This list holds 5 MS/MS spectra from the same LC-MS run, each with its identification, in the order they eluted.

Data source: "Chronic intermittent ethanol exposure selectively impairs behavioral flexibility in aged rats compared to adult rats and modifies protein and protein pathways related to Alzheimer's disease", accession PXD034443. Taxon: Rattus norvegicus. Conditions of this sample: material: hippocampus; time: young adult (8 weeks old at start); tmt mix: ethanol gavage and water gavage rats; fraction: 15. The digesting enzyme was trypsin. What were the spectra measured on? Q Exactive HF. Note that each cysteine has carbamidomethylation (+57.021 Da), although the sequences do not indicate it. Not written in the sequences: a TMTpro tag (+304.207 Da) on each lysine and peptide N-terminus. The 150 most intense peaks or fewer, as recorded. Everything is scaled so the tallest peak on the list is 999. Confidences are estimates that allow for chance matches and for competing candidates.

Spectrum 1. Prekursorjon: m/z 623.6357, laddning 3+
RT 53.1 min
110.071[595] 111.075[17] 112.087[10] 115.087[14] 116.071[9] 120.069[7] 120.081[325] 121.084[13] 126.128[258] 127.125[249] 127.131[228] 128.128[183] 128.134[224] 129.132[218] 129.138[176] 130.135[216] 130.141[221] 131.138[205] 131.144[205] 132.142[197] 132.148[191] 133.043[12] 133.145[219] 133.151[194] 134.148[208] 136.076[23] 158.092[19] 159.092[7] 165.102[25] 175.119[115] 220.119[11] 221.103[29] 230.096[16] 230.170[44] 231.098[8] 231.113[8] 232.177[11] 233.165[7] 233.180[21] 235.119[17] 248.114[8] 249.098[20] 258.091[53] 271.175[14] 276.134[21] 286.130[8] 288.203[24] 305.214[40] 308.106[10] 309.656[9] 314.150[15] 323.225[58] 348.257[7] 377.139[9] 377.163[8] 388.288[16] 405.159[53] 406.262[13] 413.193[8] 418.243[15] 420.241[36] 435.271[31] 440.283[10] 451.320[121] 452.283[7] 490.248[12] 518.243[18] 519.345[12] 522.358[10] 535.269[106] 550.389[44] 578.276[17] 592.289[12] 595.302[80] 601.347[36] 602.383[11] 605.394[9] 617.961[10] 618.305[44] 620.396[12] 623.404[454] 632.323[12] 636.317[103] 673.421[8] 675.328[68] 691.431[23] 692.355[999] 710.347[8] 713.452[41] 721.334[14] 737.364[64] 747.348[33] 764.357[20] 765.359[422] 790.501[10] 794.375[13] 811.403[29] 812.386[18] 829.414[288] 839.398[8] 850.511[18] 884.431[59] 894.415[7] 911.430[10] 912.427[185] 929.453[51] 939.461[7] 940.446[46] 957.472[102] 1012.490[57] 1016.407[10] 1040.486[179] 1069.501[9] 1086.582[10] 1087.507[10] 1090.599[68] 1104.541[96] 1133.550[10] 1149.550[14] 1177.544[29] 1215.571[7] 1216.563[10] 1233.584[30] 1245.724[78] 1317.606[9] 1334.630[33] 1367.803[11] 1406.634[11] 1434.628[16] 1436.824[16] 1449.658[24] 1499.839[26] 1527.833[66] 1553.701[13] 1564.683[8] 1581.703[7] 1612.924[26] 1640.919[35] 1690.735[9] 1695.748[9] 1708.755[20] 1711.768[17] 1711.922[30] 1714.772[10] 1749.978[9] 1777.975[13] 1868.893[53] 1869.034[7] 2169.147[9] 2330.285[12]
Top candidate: DDTEFQHPCFLR (0.99)
Peak labels: immonium H (110.071), immonium H 13C (111.075), immonium R-NH3 (112.087), immonium F (120.081), immonium F 13C (121.084), reporter (126.128), reporter (127.125), reporter (127.131), reporter (128.128), reporter (128.134), reporter (129.132), reporter (129.138), reporter (130.135), reporter (130.141), reporter (131.138), reporter (131.144), reporter (132.142), reporter (132.148), immonium C(cam) (133.043), reporter (133.145), reporter (133.151), reporter (134.148), y1-NH3 (158.092), y1 (175.119), internal PC-CO (230.096), internal TE (231.098), internal HP (235.119), internal PC (258.091), y2-NH3 (271.175), internal FQ (276.134), y2 (288.203), whole tag (305.214), internal CF (308.106), internal PCF (405.159), internal FQH (413.193), y3-NH3 (418.243), b1 (420.241), y3 (435.271), internal PCFL (518.243), b2 (535.269), y4-NH3 (578.276), y4 (595.302), precursor-NH3+++ (617.961), b3-H2O (618.305), b3 (636.317), y5-NH3 (675.328), y5 (692.355), a4 (737.364), b4-H2O (747.348), b4 (765.359), y6-NH3 (812.386), y6 (829.414), a5 (884.431), b5-H2O (894.415), b5 (912.427), y7-NH3 (940.446), y7 (957.472), a6 (1012.490), b6 (1040.486), y8-NH3 (1087.507), y8 (1104.541), a7 (1149.550), b7 (1177.544), y9-H2O (1215.571), y9-NH3 (1216.563), y9 (1233.584), y10-NH3 (1317.606), y10 (1334.630), a9 (1406.634), b9 (1434.628), y11 (1449.658), a10 (1553.701), b10-NH3 (1564.683), b10 (1581.703), precursor (1868.893)

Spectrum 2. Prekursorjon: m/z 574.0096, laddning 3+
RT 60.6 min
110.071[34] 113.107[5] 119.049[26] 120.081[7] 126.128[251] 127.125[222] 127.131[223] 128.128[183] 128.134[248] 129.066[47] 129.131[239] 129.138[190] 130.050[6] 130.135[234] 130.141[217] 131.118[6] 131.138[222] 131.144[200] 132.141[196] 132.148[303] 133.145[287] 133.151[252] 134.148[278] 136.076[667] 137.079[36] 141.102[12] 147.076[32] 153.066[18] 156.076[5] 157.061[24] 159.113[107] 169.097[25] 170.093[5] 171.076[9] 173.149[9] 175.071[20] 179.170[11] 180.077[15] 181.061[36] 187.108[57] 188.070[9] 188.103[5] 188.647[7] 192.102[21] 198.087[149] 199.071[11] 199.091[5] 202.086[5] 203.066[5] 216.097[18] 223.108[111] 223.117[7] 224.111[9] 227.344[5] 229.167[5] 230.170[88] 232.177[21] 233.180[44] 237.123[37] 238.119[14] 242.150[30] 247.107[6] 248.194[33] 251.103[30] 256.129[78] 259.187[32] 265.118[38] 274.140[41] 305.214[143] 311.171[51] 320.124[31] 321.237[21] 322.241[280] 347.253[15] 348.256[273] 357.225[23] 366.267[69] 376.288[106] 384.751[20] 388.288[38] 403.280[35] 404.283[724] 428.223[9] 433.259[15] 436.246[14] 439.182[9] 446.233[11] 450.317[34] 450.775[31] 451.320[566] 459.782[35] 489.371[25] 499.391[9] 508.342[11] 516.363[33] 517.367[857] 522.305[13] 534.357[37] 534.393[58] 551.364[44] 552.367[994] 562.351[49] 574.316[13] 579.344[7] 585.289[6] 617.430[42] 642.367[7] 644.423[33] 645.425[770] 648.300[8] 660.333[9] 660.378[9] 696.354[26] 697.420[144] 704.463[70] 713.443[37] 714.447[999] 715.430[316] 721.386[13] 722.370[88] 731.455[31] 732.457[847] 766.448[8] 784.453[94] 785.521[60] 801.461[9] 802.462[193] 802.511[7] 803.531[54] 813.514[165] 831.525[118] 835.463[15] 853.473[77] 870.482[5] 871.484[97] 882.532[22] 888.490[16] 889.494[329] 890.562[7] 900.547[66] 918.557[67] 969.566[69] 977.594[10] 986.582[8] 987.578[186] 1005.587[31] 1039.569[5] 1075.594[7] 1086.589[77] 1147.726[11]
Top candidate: VIQSVSSYTK (0.99)
Peak labels: reporter (126.128), reporter (127.125), reporter (127.131), reporter (128.128), reporter (128.134), reporter (129.131), reporter (129.138), reporter (130.135), reporter (130.141), reporter (131.138), reporter (131.144), reporter (132.141), reporter (132.148), reporter (133.145), reporter (133.151), reporter (134.148), immonium Y (136.076), immonium Y 13C (137.079), internal SS-CO (147.076), internal SS-H2O (157.061), internal SV-CO (159.113), internal SV-H2O (169.097), internal SS (175.071), internal SV (187.108), internal QS-CO (188.103), internal QS-H2O (198.087), internal QS-H2O 13C (199.091), internal QS (216.097), internal SY-CO (223.108), internal SY-CO 13C (224.111), internal YT-CO (237.123), internal IQ (242.150), internal YT-H2O (247.107), internal SY (251.103), internal SVS-H2O (256.129), internal YT (265.118), internal SVS (274.140), whole tag (305.214), a1 (376.288), b1 (404.283), y5-H2O++ (436.246), internal SSYT (439.182), y1 (451.320), a2 (489.371), b2 (517.367), y2-H2O (534.357), y2 (552.367), a3 (617.430), b3 (645.425), y3-H2O (697.420), a4 (704.463), b4-H2O (714.447), y3 (715.430), b4 (732.457), y4-H2O (784.453), y4 (802.462), a5 (803.531), b5-H2O (813.514), b5 (831.525), y5-H2O (871.484), y5 (889.494), a6 (890.562), b6-H2O (900.547), b6 (918.557), a7 (977.594), b7-H2O (987.578), b7 (1005.587), y7 (1075.594)

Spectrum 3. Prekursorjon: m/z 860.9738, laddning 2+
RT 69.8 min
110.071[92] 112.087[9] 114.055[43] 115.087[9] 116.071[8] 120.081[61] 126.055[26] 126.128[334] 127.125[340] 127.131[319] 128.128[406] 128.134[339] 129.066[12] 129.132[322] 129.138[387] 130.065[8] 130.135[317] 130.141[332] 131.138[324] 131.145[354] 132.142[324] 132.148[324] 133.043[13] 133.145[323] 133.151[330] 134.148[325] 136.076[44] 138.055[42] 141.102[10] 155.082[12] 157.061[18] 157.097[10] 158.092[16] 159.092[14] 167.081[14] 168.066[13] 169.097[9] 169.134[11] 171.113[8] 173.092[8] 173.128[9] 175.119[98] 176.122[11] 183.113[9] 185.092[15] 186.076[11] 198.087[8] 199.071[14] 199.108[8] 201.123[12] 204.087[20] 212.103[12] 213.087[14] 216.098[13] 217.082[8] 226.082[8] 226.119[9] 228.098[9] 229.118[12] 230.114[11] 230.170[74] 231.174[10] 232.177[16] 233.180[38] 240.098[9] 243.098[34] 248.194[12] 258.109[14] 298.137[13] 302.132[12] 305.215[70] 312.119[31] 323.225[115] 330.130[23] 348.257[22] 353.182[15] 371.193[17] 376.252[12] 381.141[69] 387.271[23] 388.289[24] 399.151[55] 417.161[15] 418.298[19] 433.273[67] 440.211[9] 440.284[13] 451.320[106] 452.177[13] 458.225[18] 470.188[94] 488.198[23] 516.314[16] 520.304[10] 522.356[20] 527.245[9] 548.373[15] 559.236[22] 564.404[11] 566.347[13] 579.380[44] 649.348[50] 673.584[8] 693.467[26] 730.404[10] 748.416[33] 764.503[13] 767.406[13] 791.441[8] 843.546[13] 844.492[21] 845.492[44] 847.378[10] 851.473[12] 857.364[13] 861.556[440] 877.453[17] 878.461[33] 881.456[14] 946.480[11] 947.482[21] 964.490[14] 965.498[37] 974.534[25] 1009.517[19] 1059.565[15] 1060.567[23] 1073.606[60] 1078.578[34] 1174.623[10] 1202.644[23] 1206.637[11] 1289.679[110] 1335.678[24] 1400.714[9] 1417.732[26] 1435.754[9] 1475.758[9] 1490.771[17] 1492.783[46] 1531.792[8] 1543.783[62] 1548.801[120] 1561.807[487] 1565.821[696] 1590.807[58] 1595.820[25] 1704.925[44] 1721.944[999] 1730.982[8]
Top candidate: QSEVESIQEVLR (0.90)
Peak labels: immonium R-NH3 (112.087), reporter (126.128), reporter (127.125), reporter (127.131), reporter (128.128), reporter (128.134), reporter (129.132), reporter (129.138), reporter (130.135), reporter (130.141), reporter (131.138), reporter (131.145), reporter (132.142), reporter (132.148), reporter (133.145), reporter (133.151), reporter (134.148), y1-NH3 (158.092), y1 (175.119), y1 13C (176.122), whole tag (305.215), y3 (387.271), b1 (433.273), y4 (516.314), b2 (520.304), b3 (649.348), b4-H2O (730.404), b4 (748.416), y7 (844.492), b5 (877.453), b6-H2O (946.480), b6 (964.490), b7-H2O (1059.565)

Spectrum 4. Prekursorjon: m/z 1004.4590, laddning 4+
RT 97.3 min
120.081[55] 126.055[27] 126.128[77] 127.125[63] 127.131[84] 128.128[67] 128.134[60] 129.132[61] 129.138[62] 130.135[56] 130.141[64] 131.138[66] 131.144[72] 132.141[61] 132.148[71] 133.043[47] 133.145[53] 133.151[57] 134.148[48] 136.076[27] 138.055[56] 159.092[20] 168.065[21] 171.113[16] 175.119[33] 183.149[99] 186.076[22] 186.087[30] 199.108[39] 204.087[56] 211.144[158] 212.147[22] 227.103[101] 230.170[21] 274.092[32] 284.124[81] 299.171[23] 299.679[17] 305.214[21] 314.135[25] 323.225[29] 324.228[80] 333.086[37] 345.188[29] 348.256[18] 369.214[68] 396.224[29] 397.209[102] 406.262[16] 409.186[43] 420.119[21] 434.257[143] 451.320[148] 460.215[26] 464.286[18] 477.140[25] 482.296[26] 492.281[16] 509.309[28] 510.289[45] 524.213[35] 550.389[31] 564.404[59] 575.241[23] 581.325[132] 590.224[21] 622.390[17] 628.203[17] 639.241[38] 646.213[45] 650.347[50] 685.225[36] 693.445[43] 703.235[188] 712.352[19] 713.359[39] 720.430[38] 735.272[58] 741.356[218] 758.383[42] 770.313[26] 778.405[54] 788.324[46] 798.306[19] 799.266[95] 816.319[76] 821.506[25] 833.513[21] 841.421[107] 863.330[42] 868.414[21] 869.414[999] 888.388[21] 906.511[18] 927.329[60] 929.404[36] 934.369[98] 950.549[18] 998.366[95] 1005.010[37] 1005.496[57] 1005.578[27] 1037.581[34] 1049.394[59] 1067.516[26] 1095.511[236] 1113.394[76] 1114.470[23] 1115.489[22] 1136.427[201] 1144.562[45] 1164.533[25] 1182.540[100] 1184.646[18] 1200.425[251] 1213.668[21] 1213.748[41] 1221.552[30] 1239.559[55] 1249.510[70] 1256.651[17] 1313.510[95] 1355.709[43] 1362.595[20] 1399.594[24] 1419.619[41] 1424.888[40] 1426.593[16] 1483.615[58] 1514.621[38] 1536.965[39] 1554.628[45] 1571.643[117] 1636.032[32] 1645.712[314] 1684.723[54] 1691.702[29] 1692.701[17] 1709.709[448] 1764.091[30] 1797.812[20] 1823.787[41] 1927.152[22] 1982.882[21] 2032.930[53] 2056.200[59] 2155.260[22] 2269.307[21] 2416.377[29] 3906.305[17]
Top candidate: EFCQPESGCDGLLGQPLLPEGLISDAQCDDSM(+15.99)R (0.99)
Peak labels: immonium F (120.081), reporter (126.128), reporter (127.125), reporter (127.131), reporter (128.128), reporter (128.134), reporter (129.132), reporter (129.138), reporter (130.135), reporter (130.141), reporter (131.138), reporter (131.144), reporter (132.141), reporter (132.148), immonium C(cam) (133.043), reporter (133.145), reporter (133.151), reporter (134.148), internal GL (171.113), y1 (175.119), internal PL-CO (183.149), internal GQ (186.087), internal PE-CO (199.108), internal PL (211.144), internal PL 13C (212.147), internal PE (227.103), internal PEG (284.124), internal LGQ (299.171), whole tag (305.214), internal PES (314.135), internal PLL (324.228), internal GCD (333.086), y3-CH4SO (345.188), internal LGQP (396.224), internal LPEG (397.209), a1 (406.262), y3 (409.186), internal SGCD (420.119), b1 (434.257), y4-CH4SO (460.215), internal PEGLI (510.289), y4 (524.213), y5-CH4SO (575.241), b2 (581.325), y5 (639.241), internal PESGCD (646.213), a3 (713.359), y6-CH4SO (735.272), b3 (741.356), y6 (799.266), a4 (841.421), y7-CH4SO (863.330), b4 (869.414), y7 (927.329), y8-CH4SO (934.369), y8 (998.366), y9-CH4SO (1049.394), a6 (1067.516), b6 (1095.511), y9 (1113.394), y10-CH4SO (1136.427), b7-H2O (1164.533), b7 (1182.540), y10 (1200.425), b8-H2O (1221.552), b8 (1239.559), y11-CH4SO (1249.510), y11 (1313.510), y12-CH4SO (1362.595), b9 (1399.594), y13-CH4SO (1419.619), y12 (1426.593), y13 (1483.615), b10 (1514.621), b11-NH3 (1554.628), b11 (1571.643), y15-CH4SO (1645.712), b12 (1684.723), y15-H2O (1691.702), y15-H2O 13C (1692.701), y15 (1709.709), b13 (1797.812), b15 (1982.882), y18 (2032.930)

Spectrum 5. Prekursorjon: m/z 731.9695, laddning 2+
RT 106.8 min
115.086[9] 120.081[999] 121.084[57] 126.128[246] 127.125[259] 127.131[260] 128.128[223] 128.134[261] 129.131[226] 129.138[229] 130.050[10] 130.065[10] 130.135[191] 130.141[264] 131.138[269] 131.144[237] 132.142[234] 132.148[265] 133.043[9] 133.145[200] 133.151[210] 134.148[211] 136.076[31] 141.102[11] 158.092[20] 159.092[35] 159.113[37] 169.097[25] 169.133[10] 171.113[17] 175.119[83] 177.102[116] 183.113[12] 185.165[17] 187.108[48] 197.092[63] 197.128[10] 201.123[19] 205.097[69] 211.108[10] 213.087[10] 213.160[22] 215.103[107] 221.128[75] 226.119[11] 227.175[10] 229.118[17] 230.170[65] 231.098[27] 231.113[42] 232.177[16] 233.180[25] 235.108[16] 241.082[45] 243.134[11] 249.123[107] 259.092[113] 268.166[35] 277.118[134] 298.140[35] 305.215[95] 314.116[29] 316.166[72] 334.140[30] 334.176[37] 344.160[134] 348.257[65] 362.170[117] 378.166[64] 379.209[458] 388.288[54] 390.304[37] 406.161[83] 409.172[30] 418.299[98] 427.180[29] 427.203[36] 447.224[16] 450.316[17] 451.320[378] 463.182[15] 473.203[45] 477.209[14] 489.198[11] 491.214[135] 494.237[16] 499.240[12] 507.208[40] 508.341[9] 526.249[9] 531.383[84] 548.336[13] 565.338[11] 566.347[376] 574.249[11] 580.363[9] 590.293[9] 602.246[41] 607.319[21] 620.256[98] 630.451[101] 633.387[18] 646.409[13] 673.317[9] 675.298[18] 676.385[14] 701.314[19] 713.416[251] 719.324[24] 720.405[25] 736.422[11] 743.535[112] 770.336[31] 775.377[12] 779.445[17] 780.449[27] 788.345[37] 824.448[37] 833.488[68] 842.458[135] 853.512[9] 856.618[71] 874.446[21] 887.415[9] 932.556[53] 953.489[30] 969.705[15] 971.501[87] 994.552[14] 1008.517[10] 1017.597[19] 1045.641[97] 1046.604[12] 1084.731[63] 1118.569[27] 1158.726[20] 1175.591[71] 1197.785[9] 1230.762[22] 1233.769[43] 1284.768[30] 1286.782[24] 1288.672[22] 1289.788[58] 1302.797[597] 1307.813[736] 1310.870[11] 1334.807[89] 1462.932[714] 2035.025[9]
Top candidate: LLVLLLDGFR (0.99)
Peak labels: immonium F (120.081), immonium F 13C (121.084), reporter (126.128), reporter (127.125), reporter (127.131), reporter (128.128), reporter (128.134), reporter (129.131), reporter (129.138), reporter (130.135), reporter (130.141), reporter (131.138), reporter (131.144), reporter (132.142), reporter (132.148), reporter (133.145), reporter (133.151), reporter (134.148), y1-NH3 (158.092), y1 (175.119), whole tag (305.215), y3 (379.209), a1 (390.304), b1 (418.299), y4-NH3 (477.209), y4 (494.237), b2 (531.383), y5-NH3 (590.293), y5 (607.319), b3 (630.451), y6 (720.405), b4 (743.535), y7 (833.488), b5 (856.618), y8 (932.556), b6 (969.705), y9 (1045.641), b7 (1084.731), precursor (1462.932)